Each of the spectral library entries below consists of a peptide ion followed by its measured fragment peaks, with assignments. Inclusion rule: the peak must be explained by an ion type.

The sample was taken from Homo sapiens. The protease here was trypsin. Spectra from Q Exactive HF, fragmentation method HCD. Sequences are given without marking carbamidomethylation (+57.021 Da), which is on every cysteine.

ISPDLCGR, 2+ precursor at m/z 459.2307
157.096 2 internal-SP-CO
173.129 23 a(2)
175.119 11 y(1)
183.113 2 b(2)-H2O
185.092 9 internal-SP
201.124 14 b(2)
213.087 18 internal-PD
232.141 3 y(2)
359.172 100 y(6)^2+
392.171 14 y(3)
402.687 6 y(7)^2+
505.256 45 y(4)
620.283 62 y(5)
717.336 73 y(6)
804.367 16 y(7)
Conf.: confident

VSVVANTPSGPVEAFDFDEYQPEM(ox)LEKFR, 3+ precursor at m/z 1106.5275
175.119 7 y(1)
187.108 14 b(2)
216.098 8 internal-NT
268.166 59 b(3)-H2O
285.155 6 internal-VAN
286.177 33 b(3)
287.136 7 internal-ANT
322.187 4 y(2)
357.252 8 a(4)
385.247 14 b(4)
386.202 7 internal-VANT
438.277 6 b(5)-H2O
450.283 11 y(3)
533.276 10 y(8)^2+
567.279 9 internal-PSGPVE
654.353 8 b(7)-NH3
671.374 11 b(7)
692.410 7 y(5)
1001.540 21 y(8)-CH4SO
1065.538 44 y(8)
1193.590 9 y(9)
1203.570 18 y(19)^2+
1232.060 11 y(20)^2+
1275.563 10 y(21)^2+
1292.113 42 y(22)-CH4SO^2+
1315.098 6 y(22)-H2O^2+
1315.591 11 y(22)-NH3^2+
1324.096 100 y(22)^2+
1356.643 9 y(10)
1365.619 7 y(23)-H2O^2+
1374.630 21 y(23)^2+
1422.668 6 y(24)-H2O^2+
1423.124 13 y(24)-NH3^2+
1458.665 14 y(25)-NH3^2+
1467.156 17 y(25)^2+
1485.687 18 y(11)
1747.803 12 y(13)
1862.831 7 y(14)
Conf.: confident

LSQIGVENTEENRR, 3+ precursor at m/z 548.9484
173.129 14 a(2)
175.119 7 y(1)
216.098 8 internal-SQ
311.171 6 b(3)-H2O
329.182 5 b(3)
459.721 7 y(7)^2+
524.240 16 y(8)^2+
602.289 100 y(10)^2+
658.832 71 y(11)^2+
686.311 4 y(5)-NH3
714.346 24 y(12)-NH3^2+
722.857 26 y(12)^2+
766.378 69 y(13)^2+
Conf.: confident

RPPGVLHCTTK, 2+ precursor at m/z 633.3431
129.102 25 y(1)-H2O
130.086 9 y(1)-NH3
147.113 13 y(1)
248.160 25 y(2)
349.208 38 y(3)
379.227 30 b(7)^2+
459.247 44 b(8)^2+
500.768 10 b(9)-H2O^2+
507.299 10 b(5)
509.238 44 y(4)
509.768 34 b(9)^2+
551.286 14 b(10)-H2O^2+
555.294 26 y(10)^2+
560.296 22 b(10)^2+
620.389 52 b(6)
624.336 100 prec-H2O^2+
646.297 26 y(5)
729.452 13 a(7)
757.444 66 b(7)
917.473 27 b(8)
1109.578 46 y(10)
1119.560 9 b(10)
Conf.: confident

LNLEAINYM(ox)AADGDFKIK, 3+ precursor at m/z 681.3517
120.081 100 immonium F
129.102 34 y(1)-H2O
130.086 10 y(1)-NH3
136.076 42 immonium Y
147.113 15 y(1)
200.139 20 a(2)
211.108 17 b(2)-NH3
228.135 57 b(2)
243.134 14 internal-LE
260.197 6 y(2)
314.171 18 internal-LEA
428.212 6 internal-NLEA
535.359 11 y(4)
694.827 11 y(12)^2+
707.414 20 y(6)
751.371 6 y(13)^2+
786.887 6 y(14)^2+
822.437 17 y(7)
851.414 11 y(15)^2+
893.472 24 y(8)
907.949 11 y(16)^2+
964.517 36 y(9)
1111.549 11 y(10)
1388.645 12 y(12)
Conf.: fairly confident

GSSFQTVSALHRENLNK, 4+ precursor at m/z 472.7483
120.081 53 immonium F
129.103 39 y(1)-H2O
130.087 11 y(1)-NH3
145.061 14 b(2)
147.113 16 y(1)
159.077 4 internal-SA
173.129 22 internal-TV-CO
183.113 9 internal-TV-H2O
201.123 27 internal-TV
207.113 49 internal-SF-CO
214.082 9 b(3)-H2O
235.109 4 internal-SF
261.156 12 y(2)
455.747 17 y(7)^2+
461.254 4 y(12)^3+
503.776 4 y(8)-NH3^2+
512.290 14 y(8)^2+
547.808 12 y(9)^2+
582.809 16 y(10)-NH3^2+
590.258 5 b(6)-H2O
591.323 100 y(10)^2+
640.859 20 y(11)^2+
691.383 33 y(12)^2+
746.399 9 y(13)-H2O^2+
746.901 19 y(13)-NH3^2+
755.410 12 y(13)^2+
773.430 4 y(6)
Conf.: confident